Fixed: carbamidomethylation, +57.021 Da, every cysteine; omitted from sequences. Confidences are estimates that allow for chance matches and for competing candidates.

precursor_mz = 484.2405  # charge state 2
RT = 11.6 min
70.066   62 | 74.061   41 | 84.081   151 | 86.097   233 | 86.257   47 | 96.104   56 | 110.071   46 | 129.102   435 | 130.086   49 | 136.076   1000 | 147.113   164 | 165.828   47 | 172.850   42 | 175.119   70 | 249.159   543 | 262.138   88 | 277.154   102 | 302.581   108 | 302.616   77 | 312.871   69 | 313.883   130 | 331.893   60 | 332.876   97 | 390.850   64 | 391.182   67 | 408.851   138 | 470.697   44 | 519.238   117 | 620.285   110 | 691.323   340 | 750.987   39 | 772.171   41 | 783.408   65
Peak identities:
147.113 → y1
262.138 → y2
391.182 → y3
519.238 → y5
620.285 → y6
691.323 → y7
277.154 → b2
129.102 → y1-H2O
130.086 → y1-NH3
249.159 → a2
74.061 → imm. T
84.081 → imm. K-NH3
86.097 → imm. L/I
136.076 → imm. Y
Likeliest peptide: YLATGAEDK, 99%
PTMs: none; Formula: C42H66N10O16; Mass error: +0.6 ppm; Explained intensity: 73%; Bonds covered: 6 of 8; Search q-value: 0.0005; Protein match: Transcriptional repressor Tup1 N-terminal domain-containing protein (ASPBRDRAFT_77492, A0A1L9UC97); Position in protein: 346-354; Organism: Aspergillus brasiliensis; Measured neutral mass: 966.466 Da; Order taken from the database: Y1-L2, G5-A6

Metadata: organism=Aspergillus brasiliensis CBS 101740. The peptides result from digestion with trypsin. Data were collected on Q Exactive HF.